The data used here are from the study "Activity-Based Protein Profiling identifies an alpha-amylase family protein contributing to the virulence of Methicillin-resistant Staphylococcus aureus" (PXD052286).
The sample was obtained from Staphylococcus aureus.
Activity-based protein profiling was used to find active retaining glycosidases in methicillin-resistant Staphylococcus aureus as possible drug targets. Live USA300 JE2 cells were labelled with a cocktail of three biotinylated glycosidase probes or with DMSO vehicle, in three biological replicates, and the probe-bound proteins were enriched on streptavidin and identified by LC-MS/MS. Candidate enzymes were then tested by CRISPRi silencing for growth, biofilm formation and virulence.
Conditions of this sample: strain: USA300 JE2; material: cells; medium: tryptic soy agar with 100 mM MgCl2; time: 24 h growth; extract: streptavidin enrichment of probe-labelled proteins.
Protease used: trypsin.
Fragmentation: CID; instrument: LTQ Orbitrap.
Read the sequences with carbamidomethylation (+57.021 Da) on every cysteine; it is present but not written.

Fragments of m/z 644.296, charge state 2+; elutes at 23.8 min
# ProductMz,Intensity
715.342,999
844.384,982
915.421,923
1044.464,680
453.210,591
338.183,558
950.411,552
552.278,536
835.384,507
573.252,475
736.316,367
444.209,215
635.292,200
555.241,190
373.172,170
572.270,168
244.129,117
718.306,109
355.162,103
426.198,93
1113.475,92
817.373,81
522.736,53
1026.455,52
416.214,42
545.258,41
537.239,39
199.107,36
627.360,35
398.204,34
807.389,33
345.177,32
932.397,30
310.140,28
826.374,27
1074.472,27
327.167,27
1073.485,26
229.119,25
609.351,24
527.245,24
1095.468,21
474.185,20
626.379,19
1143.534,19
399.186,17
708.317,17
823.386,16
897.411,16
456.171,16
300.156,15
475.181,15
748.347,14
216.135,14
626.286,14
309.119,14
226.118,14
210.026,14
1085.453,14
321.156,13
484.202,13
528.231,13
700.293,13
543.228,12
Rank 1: SGVEAEYVDYR
Confidence: 99%
Alternatives: n/a
Calculated mass: 1286.5779 Da
Intensity explained: 95%
Neutral mass: 1286.577 Da
Ions assigned: a3 = 216.135, b3-H2O = 226.118, int VE = 229.119, b3 = 244.129, int VEA = 300.156, y2-NH3 = 321.156, y2 = 338.183, a4 = 345.177, b4-H2O = 355.162, b4 = 373.172, a5 = 416.214, b5-H2O = 426.198, b5 = 444.209, y3 = 453.210, y8 2+ = 522.736, a6 = 545.258, y4 = 552.278, b6-H2O = 555.241, y9 2+ = 572.270, b6 = 573.252, p-H2O 2+ = 635.292, a7 = 708.317, y5 = 715.342, b7-H2O = 718.306, b7 = 736.316, a8 = 807.389, b8-H2O = 817.373, y6-H2O = 826.374, b8 = 835.384, y6 = 844.384, y7-H2O = 897.411, y7 = 915.421, b9-H2O = 932.397, b9 = 950.411, y8-H2O = 1026.455, y8 = 1044.464, b10-H2O = 1095.468, b10 = 1113.475, y9 = 1143.534